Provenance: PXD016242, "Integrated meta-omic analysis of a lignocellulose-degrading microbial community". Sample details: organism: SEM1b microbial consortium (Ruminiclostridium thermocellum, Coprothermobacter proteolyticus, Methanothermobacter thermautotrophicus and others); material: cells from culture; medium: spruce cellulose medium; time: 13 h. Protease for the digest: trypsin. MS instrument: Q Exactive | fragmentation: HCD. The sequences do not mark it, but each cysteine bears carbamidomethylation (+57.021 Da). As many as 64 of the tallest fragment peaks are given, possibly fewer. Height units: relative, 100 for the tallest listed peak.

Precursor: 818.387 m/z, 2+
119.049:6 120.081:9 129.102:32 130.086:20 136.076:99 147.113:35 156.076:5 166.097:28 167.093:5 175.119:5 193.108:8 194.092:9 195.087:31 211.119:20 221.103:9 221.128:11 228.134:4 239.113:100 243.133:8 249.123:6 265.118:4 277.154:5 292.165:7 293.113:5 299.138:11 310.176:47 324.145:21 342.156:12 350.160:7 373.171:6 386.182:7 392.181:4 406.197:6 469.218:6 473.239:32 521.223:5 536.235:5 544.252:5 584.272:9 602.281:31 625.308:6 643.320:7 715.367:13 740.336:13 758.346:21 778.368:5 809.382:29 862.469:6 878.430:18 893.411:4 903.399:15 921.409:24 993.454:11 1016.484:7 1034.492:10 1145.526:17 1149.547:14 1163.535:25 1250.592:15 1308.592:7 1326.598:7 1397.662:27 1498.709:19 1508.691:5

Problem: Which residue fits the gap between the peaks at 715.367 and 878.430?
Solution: Here the gap is 163.063, a match for tyrosine (Y) with its residue mass of 163.063.

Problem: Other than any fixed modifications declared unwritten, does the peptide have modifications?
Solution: No, nothing to report.

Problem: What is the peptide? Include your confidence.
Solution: HTFTGVDYIEYYK
Estimated confidence: 99%
Competing matches: -

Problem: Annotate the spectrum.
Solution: 147.113 = y1 +K, 310.176 = y2 +Y, 473.239 = y3 +Y, 602.281 = y4 +E, 715.367 = y5 +I, 878.430 = y6 +Y, 993.454 = y7 +D, 1149.547 = y9 +GV, 1250.592 = y10 +T, 1397.662 = y11 +F, 1498.709 = y12 +T, 239.113 = b2 +HT, 386.182 = b3 +F, 544.252 = b5 +TG, 643.320 = b6 +V, 758.346 = b7 +D, 921.409 = b8 +Y, 1034.492 = b9 +I, 1163.535 = b10 +E, 1326.598 = b11 +Y, 129.102 = y1-H2O, 130.086 = y1-NH3, 292.165 = y2-H2O, 584.272 = y4-H2O, 221.103 = b2-H2O, 469.218 = b4-H2O, 625.308 = b6-H2O, 740.336 = b7-H2O, 903.399 = b8-H2O, 1016.484 = b9-H2O, 1145.526 = b10-H2O, 1308.592 = b11-H2O, 211.119 = a2, 893.411 = a8, 809.382 = prec-H2O 2+, 221.128 = TF-CO internal, 243.133 = IE internal, 249.123 = TF internal, 265.118 = EY-CO internal, 277.154 = YI internal, 293.113 = EY internal, 373.171 = TGVD internal, 392.181 = DYI internal, 406.197 = YIE internal, 521.223 = DYIE internal, 120.081 = imm F, 136.076 = imm Y

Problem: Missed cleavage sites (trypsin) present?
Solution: Missed cleavages: none.

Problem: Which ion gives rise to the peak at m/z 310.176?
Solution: Peak at m/z 310.176, assigned y2: the last 2 residues (YK), charge 1+.

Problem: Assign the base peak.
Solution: Assignment for m/z 239.113: b2, i.e. the first 2 residues (HT), charge 1+.

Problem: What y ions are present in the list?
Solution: y1, y2, y3, y4, y5, y6, y7, y9, y10, y11 and y12.